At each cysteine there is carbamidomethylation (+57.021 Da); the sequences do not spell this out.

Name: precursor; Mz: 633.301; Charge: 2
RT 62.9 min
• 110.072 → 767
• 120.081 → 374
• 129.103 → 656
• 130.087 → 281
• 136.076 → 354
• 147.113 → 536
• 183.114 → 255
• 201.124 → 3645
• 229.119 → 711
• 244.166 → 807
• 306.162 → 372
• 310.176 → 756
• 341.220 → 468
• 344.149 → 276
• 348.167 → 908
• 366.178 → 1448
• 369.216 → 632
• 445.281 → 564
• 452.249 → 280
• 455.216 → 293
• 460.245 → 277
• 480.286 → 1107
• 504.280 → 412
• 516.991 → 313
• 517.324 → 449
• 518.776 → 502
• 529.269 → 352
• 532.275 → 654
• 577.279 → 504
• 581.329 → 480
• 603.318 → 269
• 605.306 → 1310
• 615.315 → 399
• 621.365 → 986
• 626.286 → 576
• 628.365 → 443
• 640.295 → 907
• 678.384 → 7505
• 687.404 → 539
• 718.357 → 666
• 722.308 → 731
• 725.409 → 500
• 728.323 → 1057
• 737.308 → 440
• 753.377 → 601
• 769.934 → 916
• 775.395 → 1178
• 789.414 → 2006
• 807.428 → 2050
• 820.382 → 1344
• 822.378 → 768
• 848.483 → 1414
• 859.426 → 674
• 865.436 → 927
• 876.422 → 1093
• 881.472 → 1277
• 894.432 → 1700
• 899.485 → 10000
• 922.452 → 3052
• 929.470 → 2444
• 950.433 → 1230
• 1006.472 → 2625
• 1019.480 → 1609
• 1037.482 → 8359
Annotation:
- 147.113: y1 +K
- 310.176: y2 +Y
- 480.286: y4 +GL
- 581.329: y5 +T
- 678.384: y6 +P
- 807.428: y7 +E
- 922.452: y8 +D
- 1037.482: y9 +D
- 229.119: b2 +DL
- 344.149: b3 +D
- 129.103: y1-H2O
- 130.087: y1-NH3
- 789.414: y7-H2O
- 1019.480: y9-H2O
- 201.124: a2
- 369.216: internal PTGL
- 532.275: internal PTGLY
- 136.076: immonium Y
Peptide matches: {"DLDDEPTGLYK": 0.99}
Calculated monoisotopic mass: 1264.5823 Da | Intensity explained: 43% | Bond coverage: 8 of 10 | Order not fixed by the main ion series: D1-L2, G8-L9
Probably mixed in: DLHPDLEGQLK (2+), giving b3 366.178, y4 445.281, y6 687.404, b7 820.382, y8 899.485

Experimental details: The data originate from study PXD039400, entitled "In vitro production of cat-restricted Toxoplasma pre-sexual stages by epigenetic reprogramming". The study's record names Homo sapiens and Toxoplasma gondii RH. Sample details: strain: RH AP2XII-1 mAID / AP2XI-2 mAID; material: infected human foreskin fibroblast cells; genotype: AP2XII-1 and AP2XI-2 conditional double knockdown (auxin-inducible degron); treatment: indole-3-acetic acid (AP2 depletion); time: 48 h; medium: DMEM with 10% fetal bovine serum. Digestion enzyme: trypsin. Measured on Q Exactive HF.